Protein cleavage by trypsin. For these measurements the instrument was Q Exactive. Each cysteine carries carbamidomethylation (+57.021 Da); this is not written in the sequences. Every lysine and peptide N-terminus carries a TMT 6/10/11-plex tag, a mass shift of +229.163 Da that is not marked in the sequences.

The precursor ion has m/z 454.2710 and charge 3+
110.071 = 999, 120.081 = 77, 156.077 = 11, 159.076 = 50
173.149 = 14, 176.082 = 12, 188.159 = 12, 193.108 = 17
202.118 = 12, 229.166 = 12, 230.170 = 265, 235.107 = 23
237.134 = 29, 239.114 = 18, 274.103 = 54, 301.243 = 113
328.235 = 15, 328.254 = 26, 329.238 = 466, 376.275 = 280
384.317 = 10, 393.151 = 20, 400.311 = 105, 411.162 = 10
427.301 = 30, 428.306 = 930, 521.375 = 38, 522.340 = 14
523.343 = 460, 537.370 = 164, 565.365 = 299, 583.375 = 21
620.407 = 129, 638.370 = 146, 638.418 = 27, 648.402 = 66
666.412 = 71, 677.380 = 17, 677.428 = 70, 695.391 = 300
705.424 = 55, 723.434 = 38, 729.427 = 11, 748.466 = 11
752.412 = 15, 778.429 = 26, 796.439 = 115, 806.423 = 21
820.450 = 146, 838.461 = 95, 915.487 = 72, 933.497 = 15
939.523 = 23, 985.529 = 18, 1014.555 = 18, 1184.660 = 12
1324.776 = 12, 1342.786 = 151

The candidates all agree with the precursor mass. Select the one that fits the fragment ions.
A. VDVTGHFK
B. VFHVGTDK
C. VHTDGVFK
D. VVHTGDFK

D, namely VVHTGDFK.

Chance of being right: 99%
Matched peaks: 110.071: immonium H, 120.081: immonium F, 159.076: int(TG), 230.170: tag ion, 237.134: int(VH), 239.114: int(HT), 274.103: int(TGD), 301.243: a1, 329.238: b1, 376.275: y1, 400.311: a2, 411.162: int(HTGD), 428.306: b2, 523.343: y2, 537.370: a3, 565.365: b3, 638.370: y3, 638.418: a4, 648.402: b4-H2O, 666.412: b4, 677.380: y4-H2O, 695.391: y4, 705.424: b5-H2O, 723.434: b5, 778.429: y5-H2O, 796.439: y5, 820.450: b6-H2O, 838.461: b6, 915.487: y6-H2O, 933.497: y6, 985.529: b7, 1014.555: y7-H2O